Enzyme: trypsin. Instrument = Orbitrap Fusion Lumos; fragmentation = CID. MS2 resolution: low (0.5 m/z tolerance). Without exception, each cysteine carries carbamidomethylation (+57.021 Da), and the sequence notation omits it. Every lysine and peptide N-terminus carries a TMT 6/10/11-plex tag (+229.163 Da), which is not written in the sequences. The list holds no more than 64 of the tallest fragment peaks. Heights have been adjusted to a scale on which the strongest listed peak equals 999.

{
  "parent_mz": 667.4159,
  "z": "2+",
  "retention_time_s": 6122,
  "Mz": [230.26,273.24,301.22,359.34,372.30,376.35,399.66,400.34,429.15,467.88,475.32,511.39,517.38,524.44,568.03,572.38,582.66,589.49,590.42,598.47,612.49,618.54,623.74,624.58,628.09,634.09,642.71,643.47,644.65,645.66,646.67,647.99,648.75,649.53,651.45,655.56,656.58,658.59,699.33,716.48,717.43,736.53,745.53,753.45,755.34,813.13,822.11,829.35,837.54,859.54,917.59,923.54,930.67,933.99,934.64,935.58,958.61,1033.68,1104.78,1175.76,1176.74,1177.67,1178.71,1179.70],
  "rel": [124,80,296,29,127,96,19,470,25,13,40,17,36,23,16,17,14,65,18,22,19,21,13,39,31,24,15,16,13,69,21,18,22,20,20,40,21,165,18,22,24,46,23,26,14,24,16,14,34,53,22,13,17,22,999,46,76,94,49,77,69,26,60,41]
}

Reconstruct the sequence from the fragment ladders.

In neutral form, the 2+ precursor at m/z 667.4159 has a mass of 1332.817 Da.

y series, read from the C-terminus, beginning at water plus a proton (19.018):
y1 376.35: +357.33 = K(+229.16)
y2 475.32: +98.97 = V
y3 589.49: +114.17 = N
y4 736.53: +147.04 = F
y5 837.54: +101.01 = T
y6 934.64: +97.10 = P
y7 1033.68: +99.04 = V
MH+ - last y ion: 300.14 = A with the terminal +229.16

Reading the b ions from the N-terminus, with a proton (1.007) as the start:
b1 301.22: +300.21 = A with the terminal +229.16
b2 400.34: +99.12 = V
b4 598.47: +198.13 = possibly P + T, or V + V (order not shown)
b5 745.53: +147.06 = F
b6 859.54: +114.01 = N
b7 958.61: +99.07 = V
Mass difference, last b ion to MH+ minus H2O: 357.20 = K(+229.16)

The assignment is AVPTFNVK, and calculation gives its mass as 1332.817 Da.

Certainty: 99%
Annotation: a1 at 273.24, b1 at 301.22, y1-17 at 359.34, a2 at 372.30, y1 at 376.35, b2 at 400.34, y2 at 475.32, y7(2+) at 517.38, y3 at 589.49, y3+i at 590.42, b4 at 598.47, precursor-18(2+) at 658.59, y4 at 736.53, b5 at 745.53, y5 at 837.54, b6 at 859.54, y6-17 at 917.59, y6 at 934.64, y6+i at 935.58, b7 at 958.61, y7 at 1033.68